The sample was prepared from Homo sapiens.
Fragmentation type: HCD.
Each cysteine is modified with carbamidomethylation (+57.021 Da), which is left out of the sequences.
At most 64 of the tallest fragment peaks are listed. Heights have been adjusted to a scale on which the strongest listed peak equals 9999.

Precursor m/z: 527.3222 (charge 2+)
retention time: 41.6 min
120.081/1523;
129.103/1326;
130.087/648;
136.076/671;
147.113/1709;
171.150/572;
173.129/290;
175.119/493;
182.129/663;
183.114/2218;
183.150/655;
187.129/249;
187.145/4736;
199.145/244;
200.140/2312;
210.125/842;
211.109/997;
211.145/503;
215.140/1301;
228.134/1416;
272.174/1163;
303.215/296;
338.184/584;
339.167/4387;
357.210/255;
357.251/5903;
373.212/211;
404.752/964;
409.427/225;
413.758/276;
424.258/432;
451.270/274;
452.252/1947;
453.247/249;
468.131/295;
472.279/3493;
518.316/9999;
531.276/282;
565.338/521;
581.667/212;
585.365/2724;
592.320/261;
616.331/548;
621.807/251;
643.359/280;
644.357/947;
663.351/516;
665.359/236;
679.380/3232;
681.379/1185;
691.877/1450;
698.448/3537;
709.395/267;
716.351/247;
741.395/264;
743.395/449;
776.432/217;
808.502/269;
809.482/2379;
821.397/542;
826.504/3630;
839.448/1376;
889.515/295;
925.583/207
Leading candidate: QVQLIDPIK 99%
Modifications: none
Formula: C48H84N12O14
Calculated monoisotopic mass: 1052.6230 Da
Error: +6.5 ppm
Share of listed intensity explained: 69%
Source protein: WD repeat-containing protein 20 (WDR20, Q8TBZ3)
Position in protein: 126-134
Fragment matches: {"129.103": "y1-H2O", "130.087": "y1-NH3", "147.113": "y1", "183.150": "internal PI-CO", "200.140": "a2", "210.125": "b2-H2O", "211.109": "b2-NH3", "211.145": "internal PI", "228.134": "b2", "338.184": "b3-H2O", "339.167": "b3-NH3", "357.251": "y3", "404.752": "y7-H2O^2", "413.758": "y7^2", "451.270": "b4-H2O", "452.252": "b4-NH3", "472.279": "y4", "518.316": "parent-H2O^2", "565.338": "b5-NH3", "585.365": "y5", "679.380": "b6-H2O", "698.448": "y6", "776.432": "b7-H2O", "808.502": "y7-H2O", "809.482": "y7-NH3", "826.504": "y7", "889.515": "b8-H2O", "925.583": "y8"}